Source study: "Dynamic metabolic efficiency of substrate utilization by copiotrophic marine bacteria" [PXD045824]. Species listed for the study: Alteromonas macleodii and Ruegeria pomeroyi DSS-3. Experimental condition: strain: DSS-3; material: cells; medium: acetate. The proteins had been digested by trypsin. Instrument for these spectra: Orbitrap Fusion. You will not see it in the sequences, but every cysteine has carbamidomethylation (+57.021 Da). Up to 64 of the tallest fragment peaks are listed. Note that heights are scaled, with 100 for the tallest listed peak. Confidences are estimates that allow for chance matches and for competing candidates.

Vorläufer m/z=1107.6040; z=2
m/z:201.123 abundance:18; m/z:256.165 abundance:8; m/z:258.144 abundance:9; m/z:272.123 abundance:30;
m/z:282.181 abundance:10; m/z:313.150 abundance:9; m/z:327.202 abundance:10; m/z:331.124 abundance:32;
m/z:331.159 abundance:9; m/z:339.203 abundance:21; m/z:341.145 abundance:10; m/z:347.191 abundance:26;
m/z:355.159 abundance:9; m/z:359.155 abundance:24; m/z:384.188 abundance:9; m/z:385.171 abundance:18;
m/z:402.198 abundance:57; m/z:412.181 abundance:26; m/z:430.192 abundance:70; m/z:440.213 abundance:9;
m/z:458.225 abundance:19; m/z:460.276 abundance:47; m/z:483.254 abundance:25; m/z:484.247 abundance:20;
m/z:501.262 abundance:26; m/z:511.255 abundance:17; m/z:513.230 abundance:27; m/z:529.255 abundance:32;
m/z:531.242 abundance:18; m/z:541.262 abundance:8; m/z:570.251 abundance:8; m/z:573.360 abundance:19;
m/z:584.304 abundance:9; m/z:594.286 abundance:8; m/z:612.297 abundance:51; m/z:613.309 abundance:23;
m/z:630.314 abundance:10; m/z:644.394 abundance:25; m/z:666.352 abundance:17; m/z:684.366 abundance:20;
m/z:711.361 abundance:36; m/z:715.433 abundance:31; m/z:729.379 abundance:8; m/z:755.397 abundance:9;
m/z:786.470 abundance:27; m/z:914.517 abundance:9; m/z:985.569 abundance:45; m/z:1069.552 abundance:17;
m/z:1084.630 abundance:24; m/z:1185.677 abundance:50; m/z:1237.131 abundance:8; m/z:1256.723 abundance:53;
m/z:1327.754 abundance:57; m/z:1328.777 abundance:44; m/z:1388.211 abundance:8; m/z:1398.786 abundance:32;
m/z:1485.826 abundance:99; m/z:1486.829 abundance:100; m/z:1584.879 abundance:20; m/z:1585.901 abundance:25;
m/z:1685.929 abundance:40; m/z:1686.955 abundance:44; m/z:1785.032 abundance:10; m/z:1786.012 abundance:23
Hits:
1. ASDGVVTVSAAATVAQAAAILAEK	0.99
Modified residues: none | Formula: C95H164N26O34 | Mass error: +1.4 ppm | Share of listed intensity explained: 71% | Bond coverage: 18 of 23 | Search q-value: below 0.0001 | Source protein: CBS domain protein (SPO2201, Q5LRC8) | Position in protein: 11-34 | Species: Ruegeria pomeroyi | Residues the ladder does not order: A1-G4, A22-K24
Explained peaks: {"1486.829": "y16 13C", "1485.826": "y16", "430.192": "b5", "402.198": "a5", "1327.754": "y14", "1256.723": "y13", "612.297": "b7-H2O", "1185.677": "y12", "460.276": "y4", "985.569": "y10", "1685.929": "y18", "711.361": "b8-H2O", "1398.786": "y15", "529.255": "b6", "331.124": "b4", "715.433": "y7", "272.123": "int(DGV)", "786.470": "y8", "347.191": "y3", "412.181": "b5-H2O", "501.262": "a6", "644.394": "y6", "1084.630": "y11", "359.155": "int(SDGV)", "1584.879": "y17", "573.360": "y5", "201.123": "int(VT)", "511.255": "b6-H2O", "630.314": "b7", "1785.032": "y19", "327.202": "int(AAAI)", "914.517": "y9", "258.144": "y2-H2O", "256.165": "int(GVV)", "729.379": "b8"}